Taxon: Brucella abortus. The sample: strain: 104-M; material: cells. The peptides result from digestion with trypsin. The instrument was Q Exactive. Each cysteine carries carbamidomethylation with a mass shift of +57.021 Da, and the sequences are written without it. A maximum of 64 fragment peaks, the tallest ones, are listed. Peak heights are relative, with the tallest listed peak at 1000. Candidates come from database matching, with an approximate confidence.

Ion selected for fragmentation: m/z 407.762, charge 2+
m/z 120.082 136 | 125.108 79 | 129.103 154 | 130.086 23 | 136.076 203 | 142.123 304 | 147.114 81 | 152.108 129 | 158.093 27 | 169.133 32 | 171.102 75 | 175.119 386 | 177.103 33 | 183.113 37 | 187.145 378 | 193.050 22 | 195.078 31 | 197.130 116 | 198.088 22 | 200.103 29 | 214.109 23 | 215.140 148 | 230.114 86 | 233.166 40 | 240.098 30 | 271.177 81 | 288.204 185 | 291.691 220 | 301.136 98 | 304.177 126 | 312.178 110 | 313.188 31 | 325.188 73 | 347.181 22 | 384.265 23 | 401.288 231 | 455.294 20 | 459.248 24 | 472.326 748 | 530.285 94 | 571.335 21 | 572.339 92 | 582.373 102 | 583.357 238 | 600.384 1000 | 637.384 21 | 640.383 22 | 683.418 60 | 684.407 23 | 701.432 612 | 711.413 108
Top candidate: LTQALIR
Probability: 99%
Modifications: none
Theoretical neutral mass: 813.5072 Da
From protein: Septum site-determining protein MinD (minD, Q577D4)
Location: 70-76
Taxon: Brucella abortus
Precursor neutral mass: 813.509 Da
Order not shown by the fragments: none
What each peak is: {"158.093": "y1-NH3", "175.119": "y1", "187.145": "a2", "197.130": "b2-H2O", "200.103": "int. QA", "215.140": "b2", "230.114": "int. TQ", "271.177": "y2-NH3", "288.204": "y2", "313.188": "int. QAL", "325.188": "b3-H2O", "384.265": "y3-NH3", "401.288": "y3", "455.294": "y4-NH3", "472.326": "y4", "583.357": "y5-NH3", "600.384": "y5", "683.418": "y6-H2O", "684.407": "y6-NH3", "701.432": "y6"}